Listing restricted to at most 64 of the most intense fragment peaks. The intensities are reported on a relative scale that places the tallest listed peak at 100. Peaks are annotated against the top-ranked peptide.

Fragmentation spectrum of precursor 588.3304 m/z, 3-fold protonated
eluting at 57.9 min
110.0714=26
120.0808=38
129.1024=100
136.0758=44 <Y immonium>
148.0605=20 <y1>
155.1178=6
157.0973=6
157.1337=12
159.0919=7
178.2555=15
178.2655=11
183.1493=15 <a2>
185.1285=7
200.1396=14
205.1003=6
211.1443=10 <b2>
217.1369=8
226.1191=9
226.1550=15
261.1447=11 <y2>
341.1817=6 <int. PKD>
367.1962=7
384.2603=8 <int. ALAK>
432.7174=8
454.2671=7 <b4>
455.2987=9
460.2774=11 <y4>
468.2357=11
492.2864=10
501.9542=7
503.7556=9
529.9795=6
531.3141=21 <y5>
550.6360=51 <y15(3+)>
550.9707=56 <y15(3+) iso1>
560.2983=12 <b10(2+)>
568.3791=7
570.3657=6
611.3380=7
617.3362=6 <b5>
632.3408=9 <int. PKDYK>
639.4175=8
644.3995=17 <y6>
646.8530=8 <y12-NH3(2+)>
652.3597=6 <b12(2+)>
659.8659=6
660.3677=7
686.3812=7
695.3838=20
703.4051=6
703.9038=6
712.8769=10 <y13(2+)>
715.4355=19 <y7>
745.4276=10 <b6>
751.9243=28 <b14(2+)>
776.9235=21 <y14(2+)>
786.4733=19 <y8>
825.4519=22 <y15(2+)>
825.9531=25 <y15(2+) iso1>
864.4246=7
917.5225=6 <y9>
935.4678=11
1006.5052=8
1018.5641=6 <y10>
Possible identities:
#1 IPKDYKTMAALAKAIE (99%)
PTMs: none
Molecular formula: C80H135N19O23S
Precursor error: -0.3 ppm
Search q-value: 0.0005
Source protein: cAMP-dependent protein kinase type I-alpha regulatory subunit (PRKAR1A, P10644)
Residues: 118-133
Species: Homo sapiens
Measured neutral mass: 1761.969 Da

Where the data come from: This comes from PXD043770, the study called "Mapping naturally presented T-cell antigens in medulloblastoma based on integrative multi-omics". Sample organism: Homo sapiens. Proteolytic digestion was not part of the sample preparation. Precursors were fragmented using HCD; instrument: Orbitrap Fusion Lumos.